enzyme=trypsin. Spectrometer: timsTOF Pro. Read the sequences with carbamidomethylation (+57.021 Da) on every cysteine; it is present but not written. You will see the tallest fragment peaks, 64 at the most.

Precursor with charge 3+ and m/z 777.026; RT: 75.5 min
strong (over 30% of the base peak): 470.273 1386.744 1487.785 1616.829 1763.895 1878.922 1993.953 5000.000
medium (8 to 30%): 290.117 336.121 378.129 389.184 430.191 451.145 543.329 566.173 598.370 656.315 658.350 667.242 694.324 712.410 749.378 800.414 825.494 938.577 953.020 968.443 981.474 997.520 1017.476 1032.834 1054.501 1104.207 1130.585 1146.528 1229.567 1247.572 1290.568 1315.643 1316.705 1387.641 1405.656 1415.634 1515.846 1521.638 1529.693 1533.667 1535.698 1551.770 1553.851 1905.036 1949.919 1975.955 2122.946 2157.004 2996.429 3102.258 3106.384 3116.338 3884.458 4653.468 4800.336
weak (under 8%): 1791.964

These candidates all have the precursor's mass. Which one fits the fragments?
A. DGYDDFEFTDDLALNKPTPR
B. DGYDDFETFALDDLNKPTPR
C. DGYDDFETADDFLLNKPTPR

Answer: C, DGYDDFETADDFLLNKPTPR. b and y ions with a match: 13 for A, 14 for B and 17 for C.

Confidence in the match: almost certain
What each peak is:
y4	470.273
y5	598.370
y6	712.410
y7	825.494
y8	938.577
y9^2+	543.329
y11^2+	658.350
y12	1386.744
y13	1487.785
y14	1616.829
y15	1763.895
y16	1878.922
y17	1993.953
y18	2157.004
b3	336.121
b4	451.145
b5	566.173
y17-H2O	1975.955
int(DDF)	378.129